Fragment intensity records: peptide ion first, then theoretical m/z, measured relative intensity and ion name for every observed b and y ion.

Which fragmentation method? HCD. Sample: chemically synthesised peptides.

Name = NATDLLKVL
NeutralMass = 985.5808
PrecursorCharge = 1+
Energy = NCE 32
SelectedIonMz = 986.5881
|| ProductMz || Relative intensity || annotation ||
|| 186.087 || 29 || b2 ||
|| 287.135 || 8 || b3 ||
|| 359.265 || 41 || y3 ||
|| 402.162 || 75 || b4 ||
|| 472.349 || 15 || y4 ||
|| 515.246 || 100 || b5 ||
|| 628.330 || 56 || b6 ||
|| 855.493 || 91 || b8 ||

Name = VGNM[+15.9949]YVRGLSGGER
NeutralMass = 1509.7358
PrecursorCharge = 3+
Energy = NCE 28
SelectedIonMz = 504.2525
|| ProductMz || Relative intensity || annotation ||
|| 136.074 || 3 || immonium Y ||
|| 157.097 || 6 || b2 ||
|| 175.119 || 3 || y1 ||
|| 253.122 || 2 || y5(2+) ||
|| 271.140 || 3 || b3 ||
|| 416.225 || 7 || y8(2+) ||
|| 418.204 || 4 || y4 ||
|| 465.759 || 8 || y9(2+) ||
|| 505.237 || 12 || y5 ||
|| 547.291 || 18 || y10(2+) ||
|| 618.321 || 1 || y6 ||
|| 620.809 || 12 || y11(2+) ||
|| 675.342 || 7 || y7 ||
|| 677.830 || 25 || y12(2+) ||
|| 706.341 || 100 || y13(2+) ||

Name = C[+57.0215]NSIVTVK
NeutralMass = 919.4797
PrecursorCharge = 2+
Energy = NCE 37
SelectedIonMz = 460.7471
|| ProductMz || Relative intensity || annotation ||
|| 147.113 || 100 || y1 ||
|| 246.181 || 58 || y2 ||
|| 275.081 || 36 || b2 ||
|| 347.229 || 89 || y3 ||
|| 362.113 || 26 || b3 ||
|| 446.297 || 75 || y4 ||
|| 475.197 || 6 || b4 ||
|| 559.381 || 15 || y5 ||
|| 646.413 || 37 || y6 ||
|| 760.456 || 14 || y7 ||

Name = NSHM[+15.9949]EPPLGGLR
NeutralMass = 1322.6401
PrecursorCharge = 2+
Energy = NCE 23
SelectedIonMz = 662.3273
|| ProductMz || Relative intensity || annotation ||
|| 175.119 || 3 || y1 ||
|| 339.141 || 6 || b3 ||
|| 402.246 || 5 || y4 ||
|| 486.177 || 9 || b4 ||
|| 561.790 || 100 || y10(2+) ||
|| 605.306 || 8 || y11(2+) ||
|| 615.219 || 19 || b5 ||
|| 709.436 || 30 || y7 ||
|| 838.478 || 12 || y8 ||
|| 922.409 || 3 || b8 ||
|| 985.514 || 12 || y9 ||

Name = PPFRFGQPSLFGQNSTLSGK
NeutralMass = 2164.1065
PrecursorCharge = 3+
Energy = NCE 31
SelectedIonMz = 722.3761
|| ProductMz || Relative intensity || annotation ||
|| 147.113 || 15 || y1 ||
|| 195.113 || 3 || b2 ||
|| 204.134 || 28 || y2 ||
|| 291.166 || 53 || y3 ||
|| 404.250 || 26 || y4 ||
|| 415.719 || 52 || b7(2+) ||
|| 464.245 || 13 || b8(2+) ||
|| 498.282 || 5 || b4 ||
|| 505.298 || 14 || y5 ||
|| 507.761 || 81 || b9(2+) ||
|| 519.764 || 5 || y10(2+) ||
|| 564.303 || 40 || b10(2+) ||
|| 592.330 || 20 || y6 ||
|| 637.838 || 12 || b11(2+) ||
|| 666.348 || 7 || b12(2+) ||
|| 668.349 || 16 || y13(2+) ||
|| 702.372 || 18 || b6 ||
|| 706.373 || 35 || y7 ||
|| 730.378 || 11 || b13(2+) ||
|| 732.378 || 6 || y14(2+) ||
|| 787.399 || 26 || b14(2+) ||
|| 830.431 || 78 || b7 ||
|| 830.915 || 4 || b15(2+) ||
|| 834.423 || 18 || y16(2+) ||
|| 834.432 || 18 || y8 ||
|| 891.453 || 100 || y9 ||
|| 937.981 || 11 || b17(2+) ||
|| 986.008 || 10 || y18(2+) ||
|| 1014.516 || 14 || b9 ||
|| 1034.534 || 76 || y19(2+) ||
|| 1038.521 || 80 || y10 ||
|| 1127.600 || 26 || b10 ||
|| 1151.605 || 21 || y11 ||
|| 1238.638 || 11 || y12 ||
|| 1335.690 || 13 || y13 ||

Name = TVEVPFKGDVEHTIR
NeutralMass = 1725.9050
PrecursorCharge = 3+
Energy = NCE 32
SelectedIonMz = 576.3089
|| ProductMz || Relative intensity || annotation ||
|| 175.119 || 30 || y1 ||
|| 201.123 || 58 || b2 ||
|| 330.166 || 17 || b3 ||
|| 527.786 || 25 || y9(2+) ||
|| 601.320 || 17 || y10(2+) ||
|| 649.846 || 100 || y11(2+) ||
|| 655.352 || 13 || y5 ||
|| 699.380 || 15 || y12(2+) ||
|| 754.421 || 7 || y6 ||
|| 763.902 || 15 || y13(2+) ||
|| 813.436 || 4 || y14(2+) ||
|| 926.469 || 43 || y8 ||
|| 1054.564 || 18 || y9 ||
|| 1201.632 || 6 || y10 ||
|| 1298.685 || 5 || y11 ||